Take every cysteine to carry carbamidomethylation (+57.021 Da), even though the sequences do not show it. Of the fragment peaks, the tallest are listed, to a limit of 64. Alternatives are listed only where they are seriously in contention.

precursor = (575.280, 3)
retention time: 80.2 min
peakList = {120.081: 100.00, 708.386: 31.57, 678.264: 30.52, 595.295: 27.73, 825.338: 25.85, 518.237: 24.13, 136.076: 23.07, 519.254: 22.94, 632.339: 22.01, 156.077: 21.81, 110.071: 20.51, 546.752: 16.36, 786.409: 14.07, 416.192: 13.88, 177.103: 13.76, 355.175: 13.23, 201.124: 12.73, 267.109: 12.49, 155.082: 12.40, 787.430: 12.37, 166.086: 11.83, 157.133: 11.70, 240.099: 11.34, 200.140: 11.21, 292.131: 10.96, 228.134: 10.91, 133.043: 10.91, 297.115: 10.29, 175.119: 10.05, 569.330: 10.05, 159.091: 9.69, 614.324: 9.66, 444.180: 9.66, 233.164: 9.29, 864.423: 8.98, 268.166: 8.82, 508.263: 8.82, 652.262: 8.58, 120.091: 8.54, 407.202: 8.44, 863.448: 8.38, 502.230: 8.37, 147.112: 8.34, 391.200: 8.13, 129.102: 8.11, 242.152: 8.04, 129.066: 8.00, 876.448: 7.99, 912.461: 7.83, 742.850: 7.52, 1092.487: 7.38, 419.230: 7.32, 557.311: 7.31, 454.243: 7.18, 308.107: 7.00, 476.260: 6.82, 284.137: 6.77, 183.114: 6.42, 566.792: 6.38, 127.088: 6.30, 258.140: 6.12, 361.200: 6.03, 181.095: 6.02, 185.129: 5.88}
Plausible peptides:
#1 QVYQLPGLFCYAQH	high
Modifications: only the fixed ones
Chemical formula: C80H114N20O21S
Matched intensity: 56%
Precursor neutral mass: 1722.818 Da
Cleavage: one end was not made by the enzyme
Annotation: 156.077: y1+ | 284.137: y2+ | 355.175: y3+ | 518.237: y4+ | 678.264: y5+ | 825.338: y6+ | 1092.487: y9+ | 546.752: y9++ | 228.134: b2+ | 391.200: b3+ | 519.254: b4+ | 632.339: b5+ | 786.409: b7+ | 267.109: y2-NH3+ | 502.230: b4-NH3+ | 614.324: b5-H2O+ | 200.140: a2+ | 127.088: internal-PG-CO | 155.082: internal-PG | 242.152: internal-QL | 268.166: internal-LPG | 292.131: internal-YQ | 308.107: internal-FC | 110.071: imm H | 120.081: imm F | 133.043: imm C(cam) | 136.076: imm Y

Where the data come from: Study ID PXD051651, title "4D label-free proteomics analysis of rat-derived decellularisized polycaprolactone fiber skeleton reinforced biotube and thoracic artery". The analysed material came from Rattus norvegicus. The sample: material: decellularized polycaprolactone fiber reinforced biotube. Digestion was done with trypsin. The fragmentation method was HCD, and the measurements were made on Orbitrap Fusion.